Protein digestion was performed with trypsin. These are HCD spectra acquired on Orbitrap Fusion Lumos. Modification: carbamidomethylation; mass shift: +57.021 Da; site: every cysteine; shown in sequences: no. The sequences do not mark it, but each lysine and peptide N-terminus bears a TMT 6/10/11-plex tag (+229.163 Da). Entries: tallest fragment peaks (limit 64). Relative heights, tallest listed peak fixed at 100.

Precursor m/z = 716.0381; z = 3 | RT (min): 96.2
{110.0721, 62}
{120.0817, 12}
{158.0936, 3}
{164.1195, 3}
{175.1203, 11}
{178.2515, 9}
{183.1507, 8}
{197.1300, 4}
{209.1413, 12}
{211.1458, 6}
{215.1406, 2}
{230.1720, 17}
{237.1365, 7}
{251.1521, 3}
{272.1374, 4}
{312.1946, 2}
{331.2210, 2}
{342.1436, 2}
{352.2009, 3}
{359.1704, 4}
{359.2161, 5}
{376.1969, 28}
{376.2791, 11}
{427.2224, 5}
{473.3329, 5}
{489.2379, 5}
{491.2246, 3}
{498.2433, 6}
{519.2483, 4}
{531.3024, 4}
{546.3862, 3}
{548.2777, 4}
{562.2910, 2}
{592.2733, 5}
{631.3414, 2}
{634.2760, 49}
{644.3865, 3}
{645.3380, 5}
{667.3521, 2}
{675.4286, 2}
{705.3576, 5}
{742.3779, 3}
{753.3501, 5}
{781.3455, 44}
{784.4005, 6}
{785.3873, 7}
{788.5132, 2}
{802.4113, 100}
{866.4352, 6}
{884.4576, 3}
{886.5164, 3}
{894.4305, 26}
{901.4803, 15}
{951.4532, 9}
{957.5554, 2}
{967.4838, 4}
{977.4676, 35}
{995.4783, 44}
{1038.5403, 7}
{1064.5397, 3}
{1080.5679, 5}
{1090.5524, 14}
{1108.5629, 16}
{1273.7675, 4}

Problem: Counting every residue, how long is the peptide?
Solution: It has 16 residues.

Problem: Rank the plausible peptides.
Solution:
  ECDFITIHVPLTDSNR, probability 0.99

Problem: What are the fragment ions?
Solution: 110.0721 is immonium H | 120.0817 is immonium F | 158.0936 is y1-NH3 | 175.1203 is y1 | 183.1507 is internal PL-CO | 197.1300 is internal VP | 209.1413 is internal HV-CO | 211.1458 is internal PL | 215.1406 is internal IT | 230.1720 is whole tag | 237.1365 is internal HV | 251.1521 is internal IH | 272.1374 is y2-NH3 | 312.1946 is internal PLT | 331.2210 is a1 | 352.2009 is internal TIH | 359.1704 is y3-NH3 | 359.2161 is b1 | 376.1969 is y3 | 427.2224 is internal PLTD | 491.2246 is y4 | 519.2483 is b2 | 592.2733 is y5 | 634.2760 is b3 | 705.3576 is y6 | 753.3501 is a4 | 781.3455 is b4 | 784.4005 is y7-H2O | 785.3873 is y7-NH3 | 802.4113 is y7 | 866.4352 is a5 | 884.4576 is y8-NH3 | 894.4305 is b5 | 901.4803 is y8 | 967.4838 is a6 | 977.4676 is b6-H2O | 995.4783 is b6 | 1038.5403 is y9 | 1080.5679 is a7 | 1090.5524 is b7-H2O | 1108.5629 is b7

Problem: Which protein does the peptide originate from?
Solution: D-3-phosphoglycerate dehydrogenase (Dhaf_4578, B8FWT1), residues 192 to 207.

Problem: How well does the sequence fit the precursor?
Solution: Calculation gives m/z 716.0315, hence an error of +9.2 ppm.